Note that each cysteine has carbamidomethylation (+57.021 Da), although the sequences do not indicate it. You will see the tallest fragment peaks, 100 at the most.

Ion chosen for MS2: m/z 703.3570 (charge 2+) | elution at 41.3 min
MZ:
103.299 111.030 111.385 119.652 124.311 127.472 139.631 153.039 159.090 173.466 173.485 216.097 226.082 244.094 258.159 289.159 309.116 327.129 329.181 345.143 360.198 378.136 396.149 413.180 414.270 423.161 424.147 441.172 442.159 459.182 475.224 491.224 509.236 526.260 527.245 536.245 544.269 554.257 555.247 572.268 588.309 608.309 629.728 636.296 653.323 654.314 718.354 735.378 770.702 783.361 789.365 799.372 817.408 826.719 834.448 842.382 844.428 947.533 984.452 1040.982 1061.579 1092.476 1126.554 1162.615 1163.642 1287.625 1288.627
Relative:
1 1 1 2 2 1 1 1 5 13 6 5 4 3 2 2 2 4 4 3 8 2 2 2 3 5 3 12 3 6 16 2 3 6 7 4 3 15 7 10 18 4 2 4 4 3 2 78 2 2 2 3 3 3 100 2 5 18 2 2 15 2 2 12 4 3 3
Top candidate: ENTNIVFLDANR
Probability correct: 99%
Chemical formula: C60H96N18O21; Matched intensity: 74%; Bond coverage: 9 of 11; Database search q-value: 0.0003; Order not shown by the fragments: E1-N2, N11-R12
Explained peaks: 834.448 -> y7, 735.378 -> y6, 947.533 -> y8, 588.309 -> y5, 475.224 -> y4, 554.257 -> b5-H2O, 1061.579 -> y9, 1162.615 -> y10, 441.172 -> b4-H2O, 572.268 -> b5, 360.198 -> y3, 555.247 -> b5-NH3, 459.182 -> b4, 216.097 -> a2, 327.129 -> b3-H2O, 226.082 -> b2-H2O, 653.323 -> b6-H2O, 329.181 -> internal TNI, 244.094 -> b2, 442.159 -> b4-NH3, 817.408 -> y7-NH3, 654.314 -> b6-NH3, 345.143 -> b3, 544.269 -> a5, 718.354 -> y6-NH3, 289.159 -> y2

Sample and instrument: Sample species: Schizosaccharomyces japonicus. Conditions of this sample: material: vegetative cells; genotype: Pab2-TurboID fusion; treatment: bait: Pab2-TurboID proximity labeling; extract: streptavidin enrichment of biotinylated proteins. Digestion enzyme: trypsin. Fragment spectra were generated by HCD and measured on Orbitrap Fusion.